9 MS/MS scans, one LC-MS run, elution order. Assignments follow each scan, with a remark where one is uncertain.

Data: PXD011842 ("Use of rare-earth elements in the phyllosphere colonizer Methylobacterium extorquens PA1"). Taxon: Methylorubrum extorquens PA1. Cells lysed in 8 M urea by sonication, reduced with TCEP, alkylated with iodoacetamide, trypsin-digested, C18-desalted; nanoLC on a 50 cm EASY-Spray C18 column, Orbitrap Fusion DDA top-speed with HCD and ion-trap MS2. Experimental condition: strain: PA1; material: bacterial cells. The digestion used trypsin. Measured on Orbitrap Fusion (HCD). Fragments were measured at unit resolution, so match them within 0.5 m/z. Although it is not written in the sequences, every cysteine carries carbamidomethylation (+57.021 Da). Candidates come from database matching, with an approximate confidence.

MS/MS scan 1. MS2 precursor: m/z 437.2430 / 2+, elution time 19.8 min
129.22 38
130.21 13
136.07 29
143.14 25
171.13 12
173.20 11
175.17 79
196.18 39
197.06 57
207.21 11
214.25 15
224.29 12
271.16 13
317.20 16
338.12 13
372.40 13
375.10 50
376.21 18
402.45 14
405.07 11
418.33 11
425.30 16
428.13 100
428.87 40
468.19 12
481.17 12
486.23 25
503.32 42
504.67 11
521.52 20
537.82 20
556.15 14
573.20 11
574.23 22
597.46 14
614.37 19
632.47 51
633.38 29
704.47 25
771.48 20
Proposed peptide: QLEQSLR [very likely]
Backbone bonds with an ion: 4 of 6
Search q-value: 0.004
Measured neutral mass: 872.471 Da
Fragment ions: 175.17 (y1), 214.25 (a2), 224.29 (b2-H2O), 271.16 (y2-NH3), 375.10 (y3), 376.21 (y3 isotope), 428.13 (p-H2O^2+), 481.17 (b4-H2O), 486.23 (y4-NH3), 503.32 (y4), 614.37 (y5-H2O), 632.47 (y5)

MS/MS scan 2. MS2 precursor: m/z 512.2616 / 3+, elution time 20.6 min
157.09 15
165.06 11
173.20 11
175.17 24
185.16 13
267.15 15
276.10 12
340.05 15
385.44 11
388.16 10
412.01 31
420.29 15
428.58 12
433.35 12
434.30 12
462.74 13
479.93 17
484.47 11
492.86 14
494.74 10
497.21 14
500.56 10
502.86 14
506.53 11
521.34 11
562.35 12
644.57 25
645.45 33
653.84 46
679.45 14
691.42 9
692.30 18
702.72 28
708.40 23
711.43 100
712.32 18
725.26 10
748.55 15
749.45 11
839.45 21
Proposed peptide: unknown
Measured neutral mass: 1533.763 Da

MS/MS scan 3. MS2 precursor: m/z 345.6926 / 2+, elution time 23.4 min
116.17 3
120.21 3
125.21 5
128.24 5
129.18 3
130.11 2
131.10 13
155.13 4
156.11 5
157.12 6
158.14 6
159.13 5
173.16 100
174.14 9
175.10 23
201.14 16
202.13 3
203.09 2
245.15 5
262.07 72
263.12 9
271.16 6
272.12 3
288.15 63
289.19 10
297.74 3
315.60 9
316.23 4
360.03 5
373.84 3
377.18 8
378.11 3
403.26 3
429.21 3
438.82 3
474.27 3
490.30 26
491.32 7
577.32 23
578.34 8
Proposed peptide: none found
Measured neutral mass: 689.371 Da

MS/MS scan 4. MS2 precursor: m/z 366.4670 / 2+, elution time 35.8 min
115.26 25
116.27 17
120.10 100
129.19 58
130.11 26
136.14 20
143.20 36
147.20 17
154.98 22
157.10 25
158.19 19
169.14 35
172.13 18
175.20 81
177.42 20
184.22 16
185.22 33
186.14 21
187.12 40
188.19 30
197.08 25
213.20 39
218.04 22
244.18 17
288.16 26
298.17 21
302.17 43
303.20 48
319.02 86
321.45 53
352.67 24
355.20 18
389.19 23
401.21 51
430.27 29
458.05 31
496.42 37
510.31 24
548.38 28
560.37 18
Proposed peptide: unassigned
Measured neutral mass: 730.919 Da

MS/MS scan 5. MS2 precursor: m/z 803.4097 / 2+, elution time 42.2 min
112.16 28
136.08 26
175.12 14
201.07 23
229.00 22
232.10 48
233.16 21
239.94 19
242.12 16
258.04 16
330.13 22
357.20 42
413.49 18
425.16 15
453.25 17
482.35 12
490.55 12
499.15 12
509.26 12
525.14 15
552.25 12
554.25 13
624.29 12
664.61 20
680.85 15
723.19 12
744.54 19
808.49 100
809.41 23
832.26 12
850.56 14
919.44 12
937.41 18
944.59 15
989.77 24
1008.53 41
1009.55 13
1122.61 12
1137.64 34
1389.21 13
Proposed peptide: no peptide assigned
Measured neutral mass: 1604.805 Da

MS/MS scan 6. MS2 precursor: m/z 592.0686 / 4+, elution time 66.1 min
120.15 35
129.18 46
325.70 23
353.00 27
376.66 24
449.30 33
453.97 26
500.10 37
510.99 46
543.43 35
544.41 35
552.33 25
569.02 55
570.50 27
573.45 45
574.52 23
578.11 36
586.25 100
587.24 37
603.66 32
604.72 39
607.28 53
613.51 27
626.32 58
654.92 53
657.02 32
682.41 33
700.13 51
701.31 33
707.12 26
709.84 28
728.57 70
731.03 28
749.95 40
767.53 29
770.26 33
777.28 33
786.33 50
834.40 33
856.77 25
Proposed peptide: LKAGAQLLDFGSGSGEFLAEAKR [very likely]
Backbone bonds with an ion: 7 of 22
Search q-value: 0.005
Measured neutral mass: 2364.245 Da
Fragment ions: 120.15 (Imm-F), 552.33 (b6-NH3), 626.32 (y12^2+), 654.92 (y13^2+), 682.41 (b7), 728.57 (y14^2+), 731.03 (b22^3+), 767.53 (a8), 786.33 (y15^2+), 834.40 (y7)

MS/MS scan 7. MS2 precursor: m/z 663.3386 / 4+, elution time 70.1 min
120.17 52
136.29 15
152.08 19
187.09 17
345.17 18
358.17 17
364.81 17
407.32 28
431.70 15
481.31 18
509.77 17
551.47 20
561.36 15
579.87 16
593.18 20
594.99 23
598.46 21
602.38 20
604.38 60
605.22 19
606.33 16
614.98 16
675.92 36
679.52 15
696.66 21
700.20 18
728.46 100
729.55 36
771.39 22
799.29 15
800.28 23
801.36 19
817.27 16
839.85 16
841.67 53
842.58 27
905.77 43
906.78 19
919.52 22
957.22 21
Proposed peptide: LLRESELPNFTYHGFVEGTDLGR [likely]
Measured neutral mass: 2649.325 Da
Fragment ions: 120.17 (Imm-F), 136.29 (Imm-Y), 345.17 (y3), 364.81 (b6^2+), 561.36 (y5), 604.38 (y16^3+), 675.92 (y12^2+), 728.46 (b6), 729.55 (b6 isotope), 800.28 (y14^2+), 841.67 (b7), 842.58 (b7 isotope), 905.77 (y16^2+)

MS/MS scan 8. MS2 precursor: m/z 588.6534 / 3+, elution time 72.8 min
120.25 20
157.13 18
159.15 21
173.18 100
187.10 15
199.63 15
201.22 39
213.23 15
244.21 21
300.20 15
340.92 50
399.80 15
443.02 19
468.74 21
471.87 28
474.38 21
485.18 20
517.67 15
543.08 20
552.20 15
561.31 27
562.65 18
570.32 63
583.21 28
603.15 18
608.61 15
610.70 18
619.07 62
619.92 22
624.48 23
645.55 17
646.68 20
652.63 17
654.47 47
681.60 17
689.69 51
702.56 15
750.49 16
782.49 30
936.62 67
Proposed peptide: TVSVLAQEPHLDWLR [toss-up]
Measured neutral mass: 1762.938 Da
Fragment ions: 157.13 (y1-H2O), 159.15 (Imm-W), 173.18 (a2), 201.22 (b2), 468.74 (y7^2+), 474.38 (y3), 689.69 (y11^2+), 702.56 (y5), 782.49 (y13^2+), 936.62 (y7)

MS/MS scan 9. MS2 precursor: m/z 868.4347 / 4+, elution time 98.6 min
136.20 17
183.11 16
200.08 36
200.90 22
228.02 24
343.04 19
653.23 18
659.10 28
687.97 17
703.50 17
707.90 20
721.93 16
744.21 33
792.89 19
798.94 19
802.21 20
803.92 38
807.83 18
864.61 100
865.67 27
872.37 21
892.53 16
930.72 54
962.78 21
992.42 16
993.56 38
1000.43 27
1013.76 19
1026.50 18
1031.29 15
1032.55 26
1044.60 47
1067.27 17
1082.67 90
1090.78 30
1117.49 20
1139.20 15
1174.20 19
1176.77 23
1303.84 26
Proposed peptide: unidentified
Measured neutral mass: 3469.710 Da